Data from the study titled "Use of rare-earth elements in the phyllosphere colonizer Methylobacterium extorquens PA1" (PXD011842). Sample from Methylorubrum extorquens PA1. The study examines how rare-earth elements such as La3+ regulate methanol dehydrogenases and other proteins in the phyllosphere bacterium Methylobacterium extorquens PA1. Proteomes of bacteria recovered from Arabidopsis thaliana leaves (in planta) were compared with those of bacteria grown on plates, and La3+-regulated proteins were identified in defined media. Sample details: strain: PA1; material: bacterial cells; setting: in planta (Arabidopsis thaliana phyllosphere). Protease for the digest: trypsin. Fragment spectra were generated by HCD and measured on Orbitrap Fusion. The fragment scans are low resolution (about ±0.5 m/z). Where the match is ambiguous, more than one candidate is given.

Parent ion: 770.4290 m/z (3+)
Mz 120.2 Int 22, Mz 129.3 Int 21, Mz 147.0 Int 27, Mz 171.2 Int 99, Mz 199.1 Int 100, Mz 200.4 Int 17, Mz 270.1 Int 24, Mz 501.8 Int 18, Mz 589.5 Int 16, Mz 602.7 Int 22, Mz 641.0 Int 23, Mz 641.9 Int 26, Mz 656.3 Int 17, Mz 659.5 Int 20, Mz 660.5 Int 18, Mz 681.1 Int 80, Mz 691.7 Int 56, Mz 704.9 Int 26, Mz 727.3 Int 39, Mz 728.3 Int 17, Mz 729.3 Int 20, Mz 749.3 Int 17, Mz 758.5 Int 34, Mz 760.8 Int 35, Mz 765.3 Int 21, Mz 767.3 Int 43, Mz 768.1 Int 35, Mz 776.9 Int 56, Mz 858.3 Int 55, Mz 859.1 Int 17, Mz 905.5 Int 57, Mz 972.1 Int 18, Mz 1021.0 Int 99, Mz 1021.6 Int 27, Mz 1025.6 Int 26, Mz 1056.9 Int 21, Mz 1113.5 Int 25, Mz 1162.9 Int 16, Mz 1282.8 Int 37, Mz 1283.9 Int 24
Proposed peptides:
* VVAPDLYVAVGISGAIQHLAGMK (99%)
Formula: C105H173N27O29S
Monoisotopic mass: 2308.2613 Da
Precursor mass error: +1.7 ppm
Neutral mass: 2308.265 Da
Residues whose order the peaks leave open: D5-L6, G11-S13, G14-Q17, H18-M22
Annotation:
147.0 y1
656.3 y6
1025.6 y10
1282.8 y13
641.9 y13++
691.7 y14++
727.3 y15++
776.9 y16++
858.3 y17++
972.1 y19++
1021.0 y20++
681.1 y20+++
199.1 b2
270.1 b3
758.5 b7
171.2 a2
1283.9 y13 13C